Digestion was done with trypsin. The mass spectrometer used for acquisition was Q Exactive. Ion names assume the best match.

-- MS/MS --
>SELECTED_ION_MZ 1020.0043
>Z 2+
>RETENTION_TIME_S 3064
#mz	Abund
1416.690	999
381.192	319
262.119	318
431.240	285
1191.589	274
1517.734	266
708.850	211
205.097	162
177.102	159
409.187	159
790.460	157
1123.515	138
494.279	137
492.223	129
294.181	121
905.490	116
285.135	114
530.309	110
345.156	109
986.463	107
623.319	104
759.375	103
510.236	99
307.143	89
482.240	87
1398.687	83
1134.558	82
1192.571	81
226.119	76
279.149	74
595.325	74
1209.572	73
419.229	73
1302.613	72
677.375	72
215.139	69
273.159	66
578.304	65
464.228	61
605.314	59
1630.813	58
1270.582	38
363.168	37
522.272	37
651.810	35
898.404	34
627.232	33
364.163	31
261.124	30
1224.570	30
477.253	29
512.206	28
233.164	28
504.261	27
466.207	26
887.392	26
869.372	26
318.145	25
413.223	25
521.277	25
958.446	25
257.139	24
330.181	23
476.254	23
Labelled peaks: 177.102 -> a2 | 205.097 -> b2 | 215.139 -> int IT | 226.119 -> int PQ | 257.139 -> int HF-CO | 262.119 -> b3 | 285.135 -> int HF | 294.181 -> y2 | 381.192 -> a4 | 409.187 -> b4 | 419.229 -> int GFIT | 431.240 -> y3 | 494.279 -> a5 | 504.261 -> b5-H2O | 522.272 -> b5 | 530.309 -> y4 | 595.325 -> a6 | 605.314 -> b6-H2O | 623.319 -> b6 | 651.810 -> y12-NH3 2+ | 677.375 -> y5 | 708.850 -> y13 2+ | 759.375 -> y14 2+ | 790.460 -> y6 | 905.490 -> y7 | 1134.558 -> y10 | 1191.589 -> y11 | 1302.613 -> y12-NH3 | 1398.687 -> y13-H2O | 1416.690 -> y13 | 1517.734 -> y14 | 1630.813 -> y15
Call: GFGFITPQGGGDDLFVHFK
Est. probability: 99%
Alternative assignments: none found
Chemical formula: C97H135N23O26
Cleavages seen: 13 of 18
Precursor neutral mass: 2037.994 Da
Residues whose order the peaks leave open: G1-F2, P7-Q8, G10-D12, F18-K19